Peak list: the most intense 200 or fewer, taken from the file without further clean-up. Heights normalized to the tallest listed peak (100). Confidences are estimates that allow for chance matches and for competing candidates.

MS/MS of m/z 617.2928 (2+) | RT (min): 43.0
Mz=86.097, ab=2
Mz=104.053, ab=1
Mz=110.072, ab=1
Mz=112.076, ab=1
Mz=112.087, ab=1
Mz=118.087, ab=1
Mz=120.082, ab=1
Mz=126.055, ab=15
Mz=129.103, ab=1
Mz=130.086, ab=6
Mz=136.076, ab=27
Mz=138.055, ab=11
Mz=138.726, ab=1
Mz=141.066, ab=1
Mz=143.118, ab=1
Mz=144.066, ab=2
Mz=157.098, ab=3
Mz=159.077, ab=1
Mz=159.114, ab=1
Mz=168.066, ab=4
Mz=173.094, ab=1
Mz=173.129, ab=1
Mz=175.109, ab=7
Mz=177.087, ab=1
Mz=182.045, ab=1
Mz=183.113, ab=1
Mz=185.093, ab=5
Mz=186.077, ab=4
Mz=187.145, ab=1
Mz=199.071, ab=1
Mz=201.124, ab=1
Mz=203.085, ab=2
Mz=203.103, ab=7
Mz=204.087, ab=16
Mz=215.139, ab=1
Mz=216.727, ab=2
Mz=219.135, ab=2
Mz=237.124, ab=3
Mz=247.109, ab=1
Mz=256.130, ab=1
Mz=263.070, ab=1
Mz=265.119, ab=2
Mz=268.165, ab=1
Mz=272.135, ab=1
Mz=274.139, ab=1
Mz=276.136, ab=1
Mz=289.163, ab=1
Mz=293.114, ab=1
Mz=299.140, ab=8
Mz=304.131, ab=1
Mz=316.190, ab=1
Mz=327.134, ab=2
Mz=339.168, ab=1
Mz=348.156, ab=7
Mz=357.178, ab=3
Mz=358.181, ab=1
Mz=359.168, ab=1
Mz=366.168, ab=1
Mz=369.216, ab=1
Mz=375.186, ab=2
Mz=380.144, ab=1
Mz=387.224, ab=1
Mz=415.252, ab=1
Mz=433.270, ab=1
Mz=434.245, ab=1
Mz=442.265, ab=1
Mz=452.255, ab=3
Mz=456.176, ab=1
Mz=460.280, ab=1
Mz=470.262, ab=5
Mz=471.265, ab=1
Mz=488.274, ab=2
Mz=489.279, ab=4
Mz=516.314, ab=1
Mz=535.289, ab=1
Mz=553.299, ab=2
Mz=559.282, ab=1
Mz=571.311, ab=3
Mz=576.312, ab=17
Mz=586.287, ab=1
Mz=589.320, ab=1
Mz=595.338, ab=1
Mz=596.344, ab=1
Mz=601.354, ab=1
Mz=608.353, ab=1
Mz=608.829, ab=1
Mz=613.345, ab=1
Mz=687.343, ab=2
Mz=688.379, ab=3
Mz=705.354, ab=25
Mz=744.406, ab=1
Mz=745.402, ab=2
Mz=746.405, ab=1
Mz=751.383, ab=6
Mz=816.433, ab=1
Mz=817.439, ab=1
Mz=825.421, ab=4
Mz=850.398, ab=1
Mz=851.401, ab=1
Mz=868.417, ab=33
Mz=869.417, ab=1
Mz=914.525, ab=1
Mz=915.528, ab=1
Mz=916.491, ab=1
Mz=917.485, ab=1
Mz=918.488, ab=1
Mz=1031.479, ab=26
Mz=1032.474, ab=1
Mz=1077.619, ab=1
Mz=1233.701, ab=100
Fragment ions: y2 +NR (289.163), y4 +IS (489.279), y5 +S (576.312), y6 +E (705.354), y7 +Y (868.417), y8 +Y (1031.479), b2 +TT (203.103), b3 +Y (366.168), y2-NH3 (272.135), y3-NH3 (359.168), y4-H2O (471.265), y5-NH3 (559.282), y6-H2O (687.343), b2-H2O (185.093), b3-H2O (348.156), a2 (175.109), internal-SI-CO (173.129), internal-SI-H2O (183.113), internal-SI (201.124), internal-TY-CO (237.124), internal-TY-H2O (247.109), internal-TY (265.119), internal-YE (293.114), internal-YY-CO (299.140), internal-YY (327.134), internal-YES (380.144), internal-YYE (456.176), L/I immonium (86.097), R-NH3 immonium (112.087), Y immonium (136.076), y7 iso1 (869.417), y8 iso1 (1032.474)
Leading candidate: TTYYESISNR (99%)
Monoisotopic mass: 1232.5673 Da | Precursor error: +3.0 ppm | Matched intensity: 44% | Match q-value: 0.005 | Source protein: Ceramide synthase 4 (CERS4, Q9HA82) | Organism: Homo sapiens | Neutral mass: 1232.571 Da

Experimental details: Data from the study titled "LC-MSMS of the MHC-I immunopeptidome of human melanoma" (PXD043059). Origin (species): Homo sapiens. The sample: extract: MHC class I immunoprecipitated peptides. No protease digestion was performed before the peptides were measured. Instrument = orbitrap.